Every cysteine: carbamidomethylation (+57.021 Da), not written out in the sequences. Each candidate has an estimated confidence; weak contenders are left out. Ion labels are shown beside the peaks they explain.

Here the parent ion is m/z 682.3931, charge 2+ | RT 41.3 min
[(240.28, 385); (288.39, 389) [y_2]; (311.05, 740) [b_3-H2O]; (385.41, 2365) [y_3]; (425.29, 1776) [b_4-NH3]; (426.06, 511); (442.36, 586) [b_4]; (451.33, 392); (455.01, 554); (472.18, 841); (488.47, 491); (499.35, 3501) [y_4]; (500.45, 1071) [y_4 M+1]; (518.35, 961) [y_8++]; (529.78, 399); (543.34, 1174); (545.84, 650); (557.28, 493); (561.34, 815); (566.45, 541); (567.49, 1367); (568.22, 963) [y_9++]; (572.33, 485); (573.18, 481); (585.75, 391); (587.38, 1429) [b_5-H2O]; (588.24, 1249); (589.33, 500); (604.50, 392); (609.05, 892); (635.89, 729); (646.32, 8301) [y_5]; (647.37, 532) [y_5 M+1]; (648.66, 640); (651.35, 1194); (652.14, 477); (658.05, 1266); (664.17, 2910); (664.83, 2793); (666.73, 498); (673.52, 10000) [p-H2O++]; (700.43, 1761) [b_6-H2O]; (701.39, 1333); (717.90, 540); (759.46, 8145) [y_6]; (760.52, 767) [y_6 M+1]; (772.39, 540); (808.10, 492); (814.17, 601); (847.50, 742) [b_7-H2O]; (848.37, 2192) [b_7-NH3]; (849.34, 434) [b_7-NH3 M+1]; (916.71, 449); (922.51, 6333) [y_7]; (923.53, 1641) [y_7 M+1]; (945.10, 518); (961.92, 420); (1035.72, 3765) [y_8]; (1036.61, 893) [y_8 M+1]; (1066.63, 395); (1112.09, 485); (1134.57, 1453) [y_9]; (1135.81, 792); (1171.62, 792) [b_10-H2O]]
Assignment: QTVLYLFNPLR [confident, 99%]
Molecular formula: C65H102N16O16 | Monoisotopic mass: 1362.7660 Da | Error: +4.2 ppm | Share of listed intensity explained: 67% | Cleavages seen: 8 of 10 | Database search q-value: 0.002 | From protein: type I protein arginine methyltransferase (TB927.1.4690, Q4GYA9) | Measured neutral mass: 1362.772 Da | Residues whose order the peaks leave open: Q1-T2, L10-R11

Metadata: Source species: Trypanosoma brucei. Sample details: material: cell lysate; treatment: affinity pull-down with TbUMSBP2 bait; extract: high-salt eluate, SDS-PAGE gel band, tryptic digest. The proteins underwent trypsin digestion. Acquisition: CID on LTQ Orbitrap. Fragment m/z values are accurate only to about 0.5.